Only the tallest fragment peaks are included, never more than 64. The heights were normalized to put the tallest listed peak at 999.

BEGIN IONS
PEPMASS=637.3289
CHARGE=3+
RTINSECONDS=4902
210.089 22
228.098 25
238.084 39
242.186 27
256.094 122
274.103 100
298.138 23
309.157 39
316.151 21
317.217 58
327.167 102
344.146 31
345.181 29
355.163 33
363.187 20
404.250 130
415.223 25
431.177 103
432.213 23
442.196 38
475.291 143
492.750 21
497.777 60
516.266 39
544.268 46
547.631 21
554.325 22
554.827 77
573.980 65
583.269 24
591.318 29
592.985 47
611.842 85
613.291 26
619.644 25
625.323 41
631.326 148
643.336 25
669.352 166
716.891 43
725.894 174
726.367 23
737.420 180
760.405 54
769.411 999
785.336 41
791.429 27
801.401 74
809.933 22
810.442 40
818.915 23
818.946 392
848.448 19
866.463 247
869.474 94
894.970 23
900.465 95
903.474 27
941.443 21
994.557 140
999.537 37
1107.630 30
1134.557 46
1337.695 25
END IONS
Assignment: DGTVSLDDLKEVYASLGK
ID confidence: firm
Modified residues: none; Chemical formula: C83H136N20O31; Calculated monoisotopic mass: 1908.9680 Da; Backbone bonds with an ion: 13 of 17; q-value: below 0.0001
Fragment annotation:
242.19	int. LK
256.09	b3-H2O
274.10	b3
298.14	int. SLD-H2O
316.15	int. SLD
317.22	y3
344.15	int. LDD
355.16	b4-H2O
404.25	y4
431.18	int. SLDD
442.20	b5-H2O
475.29	y5
497.78	y9^2
554.33	y10^2
611.84	y11^2
631.33	parent-H2O^3
669.35	y12^2
716.89	y13-H2O^2
725.89	y13^2
737.42	y7
760.41	y14-H2O^2
769.41	y14^2
785.34	b8-H2O
809.93	y15-H2O^2
810.44	y15-H2O^2 iso1
818.95	y15^2
848.45	y8-H2O
866.46	y8
869.47	y16^2
994.56	y9
1107.63	y10
1337.70	y12

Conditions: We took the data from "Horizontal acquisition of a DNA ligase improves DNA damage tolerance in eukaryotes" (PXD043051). The sample originates from Adineta vaga. Sample details: material: whole animal soluble protein extract. The peptides result from digestion with trypsin. The peptides were measured on timsTOF Pro.